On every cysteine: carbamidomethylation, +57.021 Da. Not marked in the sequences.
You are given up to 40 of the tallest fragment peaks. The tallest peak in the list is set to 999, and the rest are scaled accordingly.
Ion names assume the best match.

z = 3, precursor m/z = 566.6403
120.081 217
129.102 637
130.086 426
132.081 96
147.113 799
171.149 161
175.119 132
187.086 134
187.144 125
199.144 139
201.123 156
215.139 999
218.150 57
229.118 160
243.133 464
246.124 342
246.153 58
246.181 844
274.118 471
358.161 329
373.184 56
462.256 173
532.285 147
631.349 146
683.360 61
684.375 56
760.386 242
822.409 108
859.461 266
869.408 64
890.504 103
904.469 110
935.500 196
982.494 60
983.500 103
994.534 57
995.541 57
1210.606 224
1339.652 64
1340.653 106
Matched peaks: [(147.113, "y1"), (246.181, "y2"), (462.256, "y4"), (243.133, "b2"), (358.161, "b3"), (129.102, "y1-H2O"), (130.086, "y1-NH3"), (215.139, "a2"), (201.123, "internal DL-CO"), (229.118, "internal DL")]
Possible identities:
1. IEDLIGRQPVDTDVK: 90%
PTMs: none
Elemental formula: C73H124N20O26
Calculated mass: 1696.8996 Da
Error: -0.3 ppm
Cleavages seen: 5 of 14
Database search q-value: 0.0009
Observed mass: 1696.899 Da
Residues whose order the peaks leave open: I1-E2, L4-D11, T12-D13

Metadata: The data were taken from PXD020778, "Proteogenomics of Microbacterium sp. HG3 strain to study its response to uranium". The sample was taken from Microbacterium sp. Conditions of this sample: strain: HG3. Protease used: trypsin. The measurements were made on Q Exactive HF.